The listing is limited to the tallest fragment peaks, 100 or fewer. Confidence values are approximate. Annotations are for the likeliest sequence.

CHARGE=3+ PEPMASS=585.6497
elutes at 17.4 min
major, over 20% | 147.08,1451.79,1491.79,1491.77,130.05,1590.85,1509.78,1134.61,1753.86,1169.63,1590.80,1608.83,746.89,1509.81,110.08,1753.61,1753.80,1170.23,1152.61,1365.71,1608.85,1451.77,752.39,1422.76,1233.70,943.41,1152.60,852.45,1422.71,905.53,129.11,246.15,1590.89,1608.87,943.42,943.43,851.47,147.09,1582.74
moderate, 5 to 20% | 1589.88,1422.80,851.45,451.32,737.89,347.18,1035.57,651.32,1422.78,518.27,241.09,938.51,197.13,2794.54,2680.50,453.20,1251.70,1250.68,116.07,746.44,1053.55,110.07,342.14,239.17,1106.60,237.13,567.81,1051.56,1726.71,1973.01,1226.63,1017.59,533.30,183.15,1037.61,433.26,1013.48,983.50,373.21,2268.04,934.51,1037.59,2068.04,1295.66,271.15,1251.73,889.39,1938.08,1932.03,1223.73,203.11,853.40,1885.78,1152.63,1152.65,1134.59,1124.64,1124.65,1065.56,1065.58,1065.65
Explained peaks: 110.07 -> imm H, 130.05 -> y1-NH3, 147.08 -> y1, 197.13 -> b2, 246.15 -> y2, 533.30 -> b9 2+, 567.81 -> b10-H2O 2+, 746.89 -> b14-NH3 2+, 752.39 -> int(PFHRVD), 851.45 -> b7, 934.51 -> b8-H2O, 1037.59 -> a9, 1065.58 -> b9, 1124.64 -> a10, 1134.61 -> b10-H2O, 1152.61 -> b10, 1233.70 -> b11-H2O, 1251.70 -> b11, 1365.71 -> b12, 1422.76 -> b13, 1491.77 -> b14-H2O, 1509.78 -> b14, 1590.85 -> b15-H2O, 1608.85 -> b15
Call: VPFHRVDTISVNGSVQ
Probability: 0.99
Mods: none; Formula: C77H123N23O24; Explained intensity: 34%; Neutral mass: 1753.927 Da; Order not shown by the fragments: V1-P2, F3-D7, T8-I9

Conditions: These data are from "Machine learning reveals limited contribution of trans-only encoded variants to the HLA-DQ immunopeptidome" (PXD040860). Origin (species): Homo sapiens. The sample: run type: fraction series; strain: IHW09100; material: HLA-homozygous B lymphoblastoid cells; medium: RPMI with 15% fetal bovine serum and sodium pyruvate; extract: HLA-DQ-bound peptides (SPVL3 antibody affinity eluate); fraction: RP-HPLC fraction 19. Was there a digestion step? No, the peptides were measured without protease treatment. Instrument used: TripleTOF 5600.